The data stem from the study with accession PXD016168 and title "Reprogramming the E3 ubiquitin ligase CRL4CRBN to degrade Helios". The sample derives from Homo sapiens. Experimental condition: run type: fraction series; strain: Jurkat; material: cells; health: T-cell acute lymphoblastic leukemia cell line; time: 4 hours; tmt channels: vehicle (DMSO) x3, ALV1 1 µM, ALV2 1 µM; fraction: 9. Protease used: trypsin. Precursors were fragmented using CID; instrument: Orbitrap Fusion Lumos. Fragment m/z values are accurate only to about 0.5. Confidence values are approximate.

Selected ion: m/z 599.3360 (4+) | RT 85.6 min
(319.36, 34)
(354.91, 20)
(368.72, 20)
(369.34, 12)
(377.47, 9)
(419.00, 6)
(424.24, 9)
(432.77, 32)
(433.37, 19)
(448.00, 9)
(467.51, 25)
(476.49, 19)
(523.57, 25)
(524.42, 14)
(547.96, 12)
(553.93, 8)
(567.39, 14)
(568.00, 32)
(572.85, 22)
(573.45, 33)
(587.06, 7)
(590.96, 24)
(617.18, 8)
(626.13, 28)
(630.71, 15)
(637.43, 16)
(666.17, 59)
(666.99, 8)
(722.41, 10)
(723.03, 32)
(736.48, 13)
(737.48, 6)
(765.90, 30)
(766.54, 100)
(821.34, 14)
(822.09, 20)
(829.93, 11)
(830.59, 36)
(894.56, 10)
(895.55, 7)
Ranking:
  [TMT6plex]-HGVNVQSIADIHPIQVQPGR, almost certain, 99%
Elemental formula: C102[13C]4H173N32[15N]O30
Calculated monoisotopic mass: 2393.3131 Da
Precursor error: +0.8 ppm
Cleavages seen: 9 of 19
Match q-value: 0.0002
Protein's organism: Homo sapiens
Observed mass: 2393.315 Da
Order taken from the database: H1-G2, V3-N4, I11-H12, P13-R20
Fragment annotation: 894.56 y8; 448.00 y8++; 572.85 y10++; 630.71 y11++; 666.17 y12++; 722.41 y13++; 765.90 y14++; 829.93 y15++; 553.93 y15+++; 587.06 y16+++; 424.24 b2; 637.43 b4; 319.36 b4++; 736.48 b5; 368.72 b5++; 432.77 b6++; 476.49 b7++; 626.13 b10++; 737.48 b5 M+1; 895.55 y8 M+1